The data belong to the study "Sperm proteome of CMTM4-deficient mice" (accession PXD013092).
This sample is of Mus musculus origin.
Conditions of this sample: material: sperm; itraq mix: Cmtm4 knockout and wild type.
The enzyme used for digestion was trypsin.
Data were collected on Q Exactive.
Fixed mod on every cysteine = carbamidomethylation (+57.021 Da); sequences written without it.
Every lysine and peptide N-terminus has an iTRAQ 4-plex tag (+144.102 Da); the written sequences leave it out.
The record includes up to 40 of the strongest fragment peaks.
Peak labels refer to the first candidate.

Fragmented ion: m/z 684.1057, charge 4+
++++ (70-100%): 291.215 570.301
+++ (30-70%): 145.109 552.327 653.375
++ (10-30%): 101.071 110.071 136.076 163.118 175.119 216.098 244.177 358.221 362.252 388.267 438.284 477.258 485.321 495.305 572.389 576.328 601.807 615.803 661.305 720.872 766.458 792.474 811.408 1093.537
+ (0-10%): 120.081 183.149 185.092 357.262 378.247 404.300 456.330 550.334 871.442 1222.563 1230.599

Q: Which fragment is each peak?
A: [(291.215, "y1 +K"), (438.284, "y2 +F"), (495.305, "y3 +G"), (552.327, "y4 +G"), (653.375, "y5 +T"), (766.458, "y6 +L"), (244.177, "b1 +V"), (358.221, "b3 +GG"), (570.301, "b5 +PD"), (811.408, "b8 +PSG"), (1093.537, "b11 +PQG"), (1230.599, "b12 +H"), (615.803, "b12^2"), (720.872, "b14^2 +PL"), (185.092, "int. PS"), (216.098, "int. SQ"), (101.071, "Imm-Q"), (110.071, "Imm-H"), (120.081, "Imm-F"), (145.109, "cleaved tag")]

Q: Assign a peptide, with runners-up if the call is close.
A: VGGPDPSGPQGHPLPSSQQLTGGFK
Estimated confidence: good
Other contenders: nothing close

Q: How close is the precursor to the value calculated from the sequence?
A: Using the theoretical m/z of 684.1104, one obtains an error of -6.9 ppm.